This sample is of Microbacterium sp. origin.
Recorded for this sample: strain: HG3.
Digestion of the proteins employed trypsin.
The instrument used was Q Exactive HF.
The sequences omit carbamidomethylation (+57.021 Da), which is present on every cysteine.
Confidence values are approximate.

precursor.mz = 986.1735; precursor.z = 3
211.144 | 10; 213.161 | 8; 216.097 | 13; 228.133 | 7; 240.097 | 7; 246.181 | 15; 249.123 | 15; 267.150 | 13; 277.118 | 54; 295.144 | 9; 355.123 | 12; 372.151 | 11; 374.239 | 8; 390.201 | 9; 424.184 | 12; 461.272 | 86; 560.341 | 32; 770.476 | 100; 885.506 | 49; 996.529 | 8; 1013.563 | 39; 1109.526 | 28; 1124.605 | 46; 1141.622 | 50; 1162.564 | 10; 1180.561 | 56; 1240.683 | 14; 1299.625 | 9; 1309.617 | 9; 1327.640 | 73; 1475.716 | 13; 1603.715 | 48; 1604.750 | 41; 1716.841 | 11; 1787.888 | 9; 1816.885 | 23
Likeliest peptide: EFYDVDRLAAFFELVQQDPIVSQVK
Certainty: very high, 99%
PTMs: none | Chemical formula: C137H206N32O41 | Theoretical neutral mass: 2955.5018 Da | Bonds covered: 13 of 24 | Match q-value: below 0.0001
Fragment matches: 211.144 is int(PI), 213.161 is int(LV), 216.097 is int(SQ), 228.133 is int(VQ), 246.181 is y2, 249.123 is a2, 267.150 is int(FF-CO), 277.118 is b2, 295.144 is int(FF), 372.151 is int(QQD), 374.239 is y3, 390.201 is int(FEL), 424.184 is int(FFE), 461.272 is y4, 560.341 is y5, 770.476 is y7, 885.506 is y8, 996.529 is y9-NH3, 1013.563 is y9, 1109.526 is b9, 1124.605 is y10-NH3, 1141.622 is y10, 1162.564 is b10-H2O, 1180.561 is b10, 1240.683 is y11, 1309.617 is b11-H2O, 1327.640 is b11, 1716.841 is b14